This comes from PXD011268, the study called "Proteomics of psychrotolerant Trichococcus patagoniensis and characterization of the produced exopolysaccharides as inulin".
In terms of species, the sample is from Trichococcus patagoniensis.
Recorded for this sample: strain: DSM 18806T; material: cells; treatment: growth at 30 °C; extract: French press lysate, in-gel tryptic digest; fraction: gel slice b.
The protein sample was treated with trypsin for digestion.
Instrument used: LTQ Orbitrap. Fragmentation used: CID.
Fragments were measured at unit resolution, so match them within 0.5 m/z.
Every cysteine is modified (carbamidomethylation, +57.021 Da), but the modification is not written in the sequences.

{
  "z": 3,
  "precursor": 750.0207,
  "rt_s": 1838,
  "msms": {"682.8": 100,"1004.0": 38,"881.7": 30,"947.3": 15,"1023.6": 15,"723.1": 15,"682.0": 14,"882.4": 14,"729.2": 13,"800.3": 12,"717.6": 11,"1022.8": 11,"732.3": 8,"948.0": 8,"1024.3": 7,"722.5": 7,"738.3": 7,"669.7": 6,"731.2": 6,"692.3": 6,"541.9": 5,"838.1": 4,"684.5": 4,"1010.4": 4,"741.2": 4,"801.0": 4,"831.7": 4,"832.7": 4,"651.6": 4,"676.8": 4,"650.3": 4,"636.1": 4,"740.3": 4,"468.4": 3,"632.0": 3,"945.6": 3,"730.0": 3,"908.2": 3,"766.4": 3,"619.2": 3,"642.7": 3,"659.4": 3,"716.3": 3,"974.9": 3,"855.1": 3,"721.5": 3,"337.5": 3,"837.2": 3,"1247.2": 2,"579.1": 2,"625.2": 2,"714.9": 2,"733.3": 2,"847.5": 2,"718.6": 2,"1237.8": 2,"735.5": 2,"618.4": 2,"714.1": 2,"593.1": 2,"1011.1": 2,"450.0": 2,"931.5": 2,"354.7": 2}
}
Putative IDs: {"QIIMYTDVSDVKM[Oxidation]EEGSMR": 0.95, "QIIMYTDVSDVKMEEGSM[Oxidation]R": 0.05}
Positional isomers that this scan does not fully resolve.
Modifications: oxidation on M13 | Monoisotopic mass: 2247.0221 Da | Precursor error: +8.1 ppm | Cleavages seen: 4 of 18 | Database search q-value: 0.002 | Taxon: Trichococcus patagoniensis | Observed mass: 2247.040 Da
Fragment assignments (best match): 1004.0: y17++, 881.7: y15++, 947.3: y16++ or b8-NH3, 1023.6: a9, 800.3: y14++, 732.3: b6-H2O, 541.9: y9++, 847.5: b7-H2O